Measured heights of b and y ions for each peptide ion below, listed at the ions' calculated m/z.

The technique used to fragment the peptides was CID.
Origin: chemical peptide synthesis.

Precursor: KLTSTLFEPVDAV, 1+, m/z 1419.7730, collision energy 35
(403.219,4) [y4]
(430.266,3) [b4]
(500.271,38) [y5]
(531.314,11) [b5]
(629.314,15) [y6]
(644.398,91) [b6]
(776.383,15) [y7]
(791.466,211) [b7]
(889.467,11) [y8]
(920.509,999) [b8]
(990.514,25) [y9]
(1017.562,35) [b9]
(1077.546,10) [y10]
(1116.630,249) [b10]
(1178.594,10) [y11]
(1231.657,769) [b11]
(1291.678,19) [y12]
(1302.694,397) [b12]

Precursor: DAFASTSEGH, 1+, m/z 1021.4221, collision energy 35
(334.140,62) [b3]
(342.141,103) [y3]
(405.177,131) [b4]
(429.173,401) [y4]
(492.209,88) [b5]
(530.221,330) [y5]
(593.257,60) [b6]
(617.253,647) [y6]
(680.289,80) [b7]
(688.290,460) [y7]
(809.331,123) [b8]
(835.358,532) [y8]
(866.353,256) [b9]
(906.395,999) [y9]

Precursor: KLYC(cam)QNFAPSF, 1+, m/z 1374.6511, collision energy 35
(405.250,4) [b3]
(421.208,1) [y4]
(565.280,14) [b4]
(568.277,4) [y5]
(682.320,3) [y6]
(693.339,33) [b5]
(807.382,56) [b6]
(810.378,9) [y7]
(954.450,165) [b7]
(970.409,7) [y8]
(1025.487,999) [b8]
(1122.540,37) [b9]
(1133.472,9) [y9]
(1209.572,147) [b10]
(1246.556,8) [y10]

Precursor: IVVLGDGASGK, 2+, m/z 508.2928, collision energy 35
(147.113,3) [y1]
(204.134,8) [y2]
(210.116,1) [y5 2+]
(213.160,358) [b2]
(291.166,29) [y3]
(296.140,1) [y7 2+]
(312.228,264) [b3]
(362.203,6) [y4]
(402.217,101) [y9 2+]
(419.225,32) [y5]
(425.312,237) [b4]
(451.751,11) [y10 2+]
(482.334,36) [b5]
(534.252,60) [y6]
(591.273,639) [y7]
(597.361,21) [b6]
(654.382,5) [b7]
(704.357,355) [y8]
(725.419,26) [b8]
(803.426,999) [y9]
(812.451,15) [b9]
(869.473,12) [b10]
(902.494,19) [y10]

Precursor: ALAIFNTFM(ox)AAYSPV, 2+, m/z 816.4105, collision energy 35
(256.166,27) [b3]
(302.171,412) [y3]
(369.250,42) [b4]
(465.234,158) [y4]
(516.318,45) [b5]
(536.271,50) [y5]
(607.309,69) [y6]
(630.361,61) [b6]
(731.409,45) [b7]
(754.344,129) [y7]
(878.477,44) [b8]
(901.412,79) [y8]
(1002.460,100) [y9]
(1025.512,91) [b9]
(1096.550,121) [b10]
(1116.503,114) [y10]
(1167.587,466) [b11]
(1263.571,160) [y11]
(1330.650,999) [b12]
(1376.656,43) [y12]
(1417.682,878) [b13]
(1447.693,3) [y13]

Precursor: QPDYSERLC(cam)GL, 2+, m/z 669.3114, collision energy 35
(189.123,56) [y2]
(226.119,224) [b2]
(341.146,199) [b3]
(349.154,816) [y3]
(374.195,23) [y6 2+]
(417.711,13) [y7 2+]
(438.696,33) [b7 2+]
(462.238,254) [y4]
(495.238,429) [b8 2+]
(499.242,130) [y8 2+]
(504.209,487) [b4]
(575.253,258) [b9 2+]
(591.241,33) [b5]
(603.764,799) [b10 2+]
(605.282,193) [y10 2+]
(618.339,684) [y5]
(720.284,16) [b6]
(747.382,441) [y6]
(834.414,999) [y7]
(876.385,57) [b7]
(989.469,76) [b8]
(997.477,146) [y8]
(1112.504,117) [y9]
(1206.521,3) [b10]
(1209.557,3) [y10]

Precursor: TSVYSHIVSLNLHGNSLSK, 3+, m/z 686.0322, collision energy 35
(234.145,48) [y2]
(288.155,40) [b3]
(303.166,3) [y6 2+]
(338.158,37) [b6 2+]
(347.229,20) [y3]
(371.696,221) [y7 2+]
(428.238,91) [y8 2+]
(434.261,32) [y4]
(444.235,29) [b8 2+]
(451.219,28) [b4]
(485.259,57) [y9 2+]
(487.751,23) [b9 2+]
(538.251,32) [b5]
(541.801,70) [y10 2+]
(544.293,14) [b10 2+]
(548.304,41) [y5]
(585.317,191) [y11 2+]
(601.314,97) [b11 2+]
(605.325,524) [y6]
(634.852,410) [y12 2+]
(675.310,96) [b6]
(691.394,87) [y13 2+]
(726.386,178) [b13 2+]
(742.384,475) [y7]
(754.896,53) [b14 2+]
(759.923,892) [y14 2+]
(788.394,131) [b7]
(803.439,804) [y15 2+]
(811.918,67) [b15 2+]
(855.434,181) [b16 2+]
(855.468,181) [y8]
(884.971,999) [y16 2+]
(887.462,118) [b8]
(911.976,74) [b17 2+]
(934.505,435) [y17 2+]
(955.492,170) [b18 2+]
(969.511,140) [y9]
(974.494,64) [b9]
(978.021,33) [y18 2+]
(1082.595,31) [y10]
(1087.578,45) [b10]
(1169.627,117) [y11]
(1201.621,94) [b11]
(1268.696,116) [y12]
(1314.705,121) [b12]
(1381.780,26) [y13]
(1451.764,5) [b13]
(1508.786,1) [b14]
(1518.839,3) [y14]

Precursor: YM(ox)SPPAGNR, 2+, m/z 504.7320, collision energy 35
(175.119,6) [y1]
(257.640,5) [y5 2+]
(289.162,8) [y2]
(306.167,34) [y6 2+]
(311.106,529) [b2]
(346.183,43) [y3]
(349.683,7) [y7 2+]
(398.138,199) [b3]
(417.220,17) [y4]
(423.200,43) [y8 2+]
(495.191,11) [b4]
(514.273,59) [y5]
(592.244,6) [b5]
(611.326,446) [y6]
(663.281,28) [b6]
(698.358,999) [y7]
(720.302,5) [b7]
(834.345,7) [b8]
(845.393,6) [y8]

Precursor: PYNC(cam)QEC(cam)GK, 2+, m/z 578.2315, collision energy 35
(204.134,120) [y2]
(247.107,85) [y4 2+]
(261.123,371) [b2]
(311.137,41) [y5 2+]
(364.165,520) [y3]
(375.166,234) [b3]
(391.152,240) [y6 2+]
(448.173,170) [y7 2+]
(493.208,446) [y4]
(529.705,895) [y8 2+]
(535.197,421) [b4]
(621.266,163) [y5]
(663.255,122) [b5]
(781.297,443) [y6]
(792.298,715) [b6]
(895.340,999) [y7]
(952.329,110) [b7]
(1009.350,326) [b8]
(1058.403,317) [y8]

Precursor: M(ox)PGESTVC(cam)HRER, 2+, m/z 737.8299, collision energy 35
(302.117,61) [b3]
(304.162,52) [y2]
(428.714,39) [y6 2+]
(431.159,129) [b4]
(479.238,173) [y7 2+]
(508.202,46) [b9 2+]
(522.754,362) [y8 2+]
(586.253,63) [b10 2+]
(615.786,999) [y10 2+]
(650.774,38) [b11 2+]
(664.312,179) [y11 2+]
(757.352,14) [y5]
(856.421,60) [y6]
(957.468,113) [y7]
(1015.397,18) [b9]
(1044.500,135) [y8]
(1171.498,41) [b10]
(1300.541,347) [b11]

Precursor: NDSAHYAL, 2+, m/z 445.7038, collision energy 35
(132.102,125) [y1]
(203.139,67) [y2]
(230.077,510) [b2]
(252.134,2) [y4 2+]
(317.109,72) [b3]
(331.169,14) [y6 2+]
(344.638,23) [b6 2+]
(366.202,278) [y3]
(380.156,602) [b7 2+]
(388.682,74) [y7 2+]
(503.261,80) [y4]
(525.205,75) [b5]
(574.298,241) [y5]
(661.330,999) [y6]
(688.269,81) [b6]
(759.306,769) [b7]
(776.357,90) [y7]